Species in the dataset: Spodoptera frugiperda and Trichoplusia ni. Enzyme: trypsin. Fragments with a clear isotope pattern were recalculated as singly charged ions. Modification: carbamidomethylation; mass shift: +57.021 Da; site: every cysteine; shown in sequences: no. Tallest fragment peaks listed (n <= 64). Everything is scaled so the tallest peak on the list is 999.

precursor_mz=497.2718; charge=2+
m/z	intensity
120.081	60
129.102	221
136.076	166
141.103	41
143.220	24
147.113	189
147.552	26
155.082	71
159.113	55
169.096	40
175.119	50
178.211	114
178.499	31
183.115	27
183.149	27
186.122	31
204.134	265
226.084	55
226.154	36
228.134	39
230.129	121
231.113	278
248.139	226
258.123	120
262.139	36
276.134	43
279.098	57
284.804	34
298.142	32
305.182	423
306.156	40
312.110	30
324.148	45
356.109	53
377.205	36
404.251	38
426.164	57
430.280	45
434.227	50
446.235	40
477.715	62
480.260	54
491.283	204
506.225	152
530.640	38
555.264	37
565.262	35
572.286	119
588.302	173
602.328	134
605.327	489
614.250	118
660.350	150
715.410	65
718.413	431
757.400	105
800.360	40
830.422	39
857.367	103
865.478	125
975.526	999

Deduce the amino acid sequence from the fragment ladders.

With m/z 497.2718 and charge 2+, the precursor has a neutral mass of 992.529 Da.

Stepping through the y ions from the C-terminus, beginning from water plus a proton (19.018):
y1 147.113: +128.095 = K
y2 204.134: +57.021 = G
y3 305.182: +101.048 = T
y4 404.251: +99.069 = V
y5 491.283: +87.032 = S
y6 605.327: +114.044 = N
y7 718.413: +113.086 = L/I
y8 865.478: +147.065 = F
MH+ - last y ion: 128.06 = Q

Peptide match QFLNSVTGK; calc. mass 992.529 Da. These steps cannot tell L from I.

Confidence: very high
Interpreted peaks:
immonium F: 120.081
y1-H2O+: 129.102
y1+: 147.113
y2-H2O+: 186.122
y2+: 204.134
int LN: 228.134
a2+: 248.139
b2-H2O+: 258.123
b2+: 276.134
y3+: 305.182
y4+: 404.251
y5+: 491.283
b5-H2O+: 572.286
y6-NH3+: 588.302
y6+: 605.327
y7+: 718.413
y8+: 865.478